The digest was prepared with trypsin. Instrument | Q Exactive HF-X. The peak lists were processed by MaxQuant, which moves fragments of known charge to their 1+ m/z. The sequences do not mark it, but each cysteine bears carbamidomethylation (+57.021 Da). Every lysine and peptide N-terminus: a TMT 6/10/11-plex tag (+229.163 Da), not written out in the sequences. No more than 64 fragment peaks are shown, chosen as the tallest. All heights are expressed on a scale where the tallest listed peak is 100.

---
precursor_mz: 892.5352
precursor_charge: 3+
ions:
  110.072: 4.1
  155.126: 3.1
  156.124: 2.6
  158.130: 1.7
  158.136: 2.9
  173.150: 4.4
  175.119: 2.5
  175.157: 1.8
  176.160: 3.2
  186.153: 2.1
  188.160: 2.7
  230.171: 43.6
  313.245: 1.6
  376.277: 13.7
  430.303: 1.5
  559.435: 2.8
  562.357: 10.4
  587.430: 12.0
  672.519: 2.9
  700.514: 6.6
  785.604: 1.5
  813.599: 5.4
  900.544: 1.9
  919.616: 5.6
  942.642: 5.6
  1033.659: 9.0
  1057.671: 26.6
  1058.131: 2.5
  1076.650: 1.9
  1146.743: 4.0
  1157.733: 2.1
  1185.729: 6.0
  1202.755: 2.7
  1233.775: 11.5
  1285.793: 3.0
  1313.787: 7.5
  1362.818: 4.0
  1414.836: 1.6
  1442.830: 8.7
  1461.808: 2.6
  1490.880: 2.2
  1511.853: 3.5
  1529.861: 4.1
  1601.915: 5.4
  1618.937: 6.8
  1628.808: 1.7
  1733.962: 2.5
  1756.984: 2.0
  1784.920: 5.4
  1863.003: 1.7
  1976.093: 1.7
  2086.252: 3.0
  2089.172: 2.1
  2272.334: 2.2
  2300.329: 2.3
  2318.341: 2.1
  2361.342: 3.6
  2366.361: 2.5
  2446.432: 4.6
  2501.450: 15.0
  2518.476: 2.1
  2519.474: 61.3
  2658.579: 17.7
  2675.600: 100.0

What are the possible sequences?
1) KIIEDQQESLNKWK - high

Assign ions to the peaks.
230.171 -> cleaved tag; 376.277 -> y(1); 559.435 -> a(1); 562.357 -> y(2); 587.430 -> b(1); 672.519 -> a(2); 700.514 -> b(2); 785.604 -> a(3); 813.599 -> b(3); 919.616 -> y(3); 942.642 -> b(4); 1033.659 -> y(4); 1057.671 -> b(5); 1146.743 -> y(5); 1157.733 -> a(6); 1185.729 -> b(6); 1233.775 -> y(6); 1285.793 -> a(7); 1313.787 -> b(7); 1362.818 -> y(7); 1414.836 -> a(8); 1442.830 -> b(8); 1490.880 -> y(8); 1511.853 -> b(9)-18; 1529.861 -> b(9); 1601.915 -> y(9)-17; 1618.937 -> y(9); 1733.962 -> y(10); 1756.984 -> b(11); 1863.003 -> y(11); 1976.093 -> y(12); 2089.172 -> y(13); 2272.334 -> a(13); 2300.329 -> b(13); 2675.600 -> parent

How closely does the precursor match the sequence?
The mass error is +0.3 ppm, as the calculated m/z is 892.5349.

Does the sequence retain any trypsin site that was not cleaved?
2, after K1 and K12.

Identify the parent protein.
Lupus La protein (SSB, P05455), residues 317 to 330.

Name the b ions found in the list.
b1, b2, b3, b4, b5, b6, b7, b8, b9, b11 and b13.